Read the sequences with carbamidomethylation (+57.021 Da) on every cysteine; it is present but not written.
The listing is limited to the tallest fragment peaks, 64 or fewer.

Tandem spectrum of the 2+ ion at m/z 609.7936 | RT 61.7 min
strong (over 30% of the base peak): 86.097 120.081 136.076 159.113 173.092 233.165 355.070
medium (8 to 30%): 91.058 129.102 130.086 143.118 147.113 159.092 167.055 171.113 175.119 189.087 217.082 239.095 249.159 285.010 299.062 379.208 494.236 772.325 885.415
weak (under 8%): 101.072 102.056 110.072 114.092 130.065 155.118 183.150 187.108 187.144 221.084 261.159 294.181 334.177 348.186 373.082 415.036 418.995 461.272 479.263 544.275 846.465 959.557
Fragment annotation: 86.097 -> Imm-L/I | 120.081 -> Imm-F | 136.076 -> Imm-Y | 143.118 -> a2 | 171.113 -> b2 | 175.119 -> y1 | 334.177 -> b3 | 379.208 -> y3 | 494.236 -> y4 | 772.325 -> y6 | 885.415 -> y7
Possible identities:
- GLYIYDDGFR 99%
PTMs: none
Elemental formula: C57H79N13O17
Monoisotopic mass: 1217.5717 Da
Mass error: +0.8 ppm
Cleavages seen: 6 of 9
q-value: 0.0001
Measured neutral mass: 1217.573 Da
Residues whose order the peaks leave open: G1-L2, Y5-D6, G8-F9
Further peaks fit a co-eluting peptide: FILGGTAVLNSK [z=2] - 147.113 -> y1 | 261.159 -> b2 | 348.186 -> y3 | 461.272 -> y4 | 846.465 -> y9 | 959.557 -> y10

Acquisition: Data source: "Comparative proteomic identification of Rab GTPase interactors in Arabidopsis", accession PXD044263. This one is from Arabidopsis thaliana. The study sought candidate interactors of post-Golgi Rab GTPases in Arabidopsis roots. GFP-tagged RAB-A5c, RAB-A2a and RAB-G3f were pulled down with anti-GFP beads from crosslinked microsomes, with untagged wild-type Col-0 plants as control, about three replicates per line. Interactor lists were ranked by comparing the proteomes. The sample: strain: Col-0; material: roots; treatment: naphthyl acetic acid; dose: 5 µM; time: 3 days after treatment (17 days growth); medium: 0.3x Murashige and Skoog, 1% sucrose, liquid; extract: anti-GFP co-immunoprecipitation of crosslinked microsomes. The digestion used trypsin. For these measurements the instrument was Q Exactive.